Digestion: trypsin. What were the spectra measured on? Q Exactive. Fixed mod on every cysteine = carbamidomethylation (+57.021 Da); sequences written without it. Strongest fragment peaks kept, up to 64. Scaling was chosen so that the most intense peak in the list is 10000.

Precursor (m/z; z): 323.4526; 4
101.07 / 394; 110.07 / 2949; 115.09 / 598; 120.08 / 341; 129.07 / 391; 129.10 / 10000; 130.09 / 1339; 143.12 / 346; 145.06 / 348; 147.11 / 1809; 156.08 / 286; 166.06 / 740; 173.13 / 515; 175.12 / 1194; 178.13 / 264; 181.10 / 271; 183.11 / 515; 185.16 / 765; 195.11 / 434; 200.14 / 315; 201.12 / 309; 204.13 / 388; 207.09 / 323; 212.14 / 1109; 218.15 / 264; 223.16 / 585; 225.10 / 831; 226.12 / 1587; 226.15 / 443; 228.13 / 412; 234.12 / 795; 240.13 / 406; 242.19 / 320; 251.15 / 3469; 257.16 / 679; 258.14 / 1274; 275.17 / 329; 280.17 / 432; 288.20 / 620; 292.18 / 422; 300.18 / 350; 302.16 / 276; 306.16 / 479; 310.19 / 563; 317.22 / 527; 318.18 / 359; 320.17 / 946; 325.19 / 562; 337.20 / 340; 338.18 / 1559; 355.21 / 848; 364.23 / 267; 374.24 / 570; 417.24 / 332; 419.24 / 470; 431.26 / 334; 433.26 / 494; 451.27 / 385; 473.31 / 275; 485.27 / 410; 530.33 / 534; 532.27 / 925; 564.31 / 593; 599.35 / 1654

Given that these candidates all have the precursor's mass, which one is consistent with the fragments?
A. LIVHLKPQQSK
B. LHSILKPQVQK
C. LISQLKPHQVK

Select B (LHSILKPQVQK).

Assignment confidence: 0.99
Peak assignments: imm(Q) 101.07, imm(H) 110.07, y1-H2O 129.10, y1-NH3 130.09, y1 147.11, a2 223.16, b2 251.15, y2-H2O 257.16, y2-NH3 258.14, y2 275.17, y5^2+ 300.18, a3 310.19, b3-H2O 320.17, PQV internal 325.19, b3 338.18, y6^2+ 364.23, y3 374.24, b4-H2O 433.26, b4 451.27, y4-NH3 485.27, y5 599.35